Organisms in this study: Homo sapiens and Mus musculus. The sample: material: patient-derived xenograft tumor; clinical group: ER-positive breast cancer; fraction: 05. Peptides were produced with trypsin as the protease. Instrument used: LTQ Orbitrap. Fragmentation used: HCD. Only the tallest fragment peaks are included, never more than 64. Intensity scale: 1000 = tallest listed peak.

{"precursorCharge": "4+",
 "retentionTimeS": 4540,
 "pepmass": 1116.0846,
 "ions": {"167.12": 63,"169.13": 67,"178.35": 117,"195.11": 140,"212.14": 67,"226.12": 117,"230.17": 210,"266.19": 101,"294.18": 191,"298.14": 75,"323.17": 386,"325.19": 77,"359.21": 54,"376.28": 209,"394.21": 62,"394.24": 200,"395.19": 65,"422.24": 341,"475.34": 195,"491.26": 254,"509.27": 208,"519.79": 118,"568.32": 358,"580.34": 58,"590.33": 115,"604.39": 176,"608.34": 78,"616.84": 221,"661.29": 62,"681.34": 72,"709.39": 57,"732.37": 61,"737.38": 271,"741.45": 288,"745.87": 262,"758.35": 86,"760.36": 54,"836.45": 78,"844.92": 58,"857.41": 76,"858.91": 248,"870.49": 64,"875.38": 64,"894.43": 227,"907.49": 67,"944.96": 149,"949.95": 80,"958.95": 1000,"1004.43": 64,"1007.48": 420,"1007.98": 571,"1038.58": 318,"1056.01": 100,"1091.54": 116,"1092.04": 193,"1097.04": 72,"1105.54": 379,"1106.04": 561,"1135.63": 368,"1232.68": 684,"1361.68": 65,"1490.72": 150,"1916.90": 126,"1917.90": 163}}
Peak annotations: 167.12 internal PP-CO | 195.11 internal PP | 226.12 internal PQ | 230.17 whole tag | 294.18 y3-NH3++ | 298.14 internal PEA | 323.17 internal PPQ | 325.19 internal PQV | 359.21 b1 | 376.28 y1 | 395.19 internal AEPP | 422.24 internal VPPQ | 475.34 y2 | 509.27 internal PPQVS | 519.79 y7++ | 568.32 y8++ | 604.39 y3 | 608.34 internal PPQVSV | 616.84 y9++ | 661.29 internal PPAEHE | 681.34 b7++ | 741.45 y4 | 745.87 b8++ | 858.91 b10++ | 870.49 y5 | 875.38 b5 | 894.43 b11++ | 949.95 b12-H2O++ | 958.95 b12++ | 1004.43 b6 | 1007.48 b13++ | 1007.98 b13++ M+1 | 1038.58 y7 | 1056.01 b14++ | 1097.04 b15-NH3++ | 1105.54 b15++ | 1106.04 b15++ M+1 | 1135.63 y8 | 1232.68 y9 | 1361.68 b7 | 1490.72 b8 | 1916.90 b12 | 1917.90 b12 M+1
Best match: (+229.16)-EEEEEEK(+229.16)EPEAEPPVPPQVSVEVALPPPAEHEVK(+229.16)
How sure: near certain
Mods: a TMT 6/10/11-plex tag on the N-terminus, a TMT 6/10/11-plex tag on K7 and a TMT 6/10/11-plex tag on K34
Formula: C190[13C]12H317N42[15N]3O67
Calculated monoisotopic mass: 4460.3095 Da
Intensity explained: 81%
Organism: Homo sapiens
Precursor neutral mass: 4460.309 Da